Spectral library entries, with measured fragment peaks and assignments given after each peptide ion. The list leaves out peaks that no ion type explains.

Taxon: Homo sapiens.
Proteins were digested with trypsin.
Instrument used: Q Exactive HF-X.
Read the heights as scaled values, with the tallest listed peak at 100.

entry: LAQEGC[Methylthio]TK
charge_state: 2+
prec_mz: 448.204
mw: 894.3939
Peak m/z	I(rel)	label
101.071	43	immonium Q
102.055	7	immonium E
129.102	95	y1-H2O
130.086	43	y1-NH3
147.113	59	y1
157.133	100	a2
185.128	33	b2
230.150	24	y2-H2O
248.160	60	y2
347.137	11	y6-H2O(2+)
397.157	24	y3
454.179	57	y4
565.210	24	y5-H2O
583.221	31	y5
693.266	16	y6-H2O
694.255	38	y6-NH3
782.313	29	y7
ID confidence: 0.99